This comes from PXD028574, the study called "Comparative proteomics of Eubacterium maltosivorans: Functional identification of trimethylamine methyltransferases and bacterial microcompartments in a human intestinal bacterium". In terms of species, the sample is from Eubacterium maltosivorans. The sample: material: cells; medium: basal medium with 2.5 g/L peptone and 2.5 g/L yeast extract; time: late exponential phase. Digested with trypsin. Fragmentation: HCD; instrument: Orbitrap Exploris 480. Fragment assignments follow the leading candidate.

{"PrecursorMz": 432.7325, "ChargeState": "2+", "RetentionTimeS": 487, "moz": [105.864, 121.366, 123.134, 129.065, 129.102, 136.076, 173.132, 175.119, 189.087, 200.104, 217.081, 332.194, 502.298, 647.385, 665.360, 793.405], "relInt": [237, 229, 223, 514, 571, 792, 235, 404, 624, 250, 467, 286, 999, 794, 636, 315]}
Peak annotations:
  332.194 y3 +QGK
  502.298 y5 +GI
  665.360 y6 +Y
  793.405 y8 +GA
  129.065 b2 +AG
  200.104 b3 +A
  129.102 y1-H2O
  136.076 Y immonium
Plausible peptides: {"AGAYGIQGK": "near certain"}
Elemental formula: C38H61N11O12
Monoisotopic mass: 863.4501 Da
Bonds covered: 5 of 8
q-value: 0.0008
Taxon: Eubacterium maltosivorans
Order taken from the database: G5-I6, Q7-K9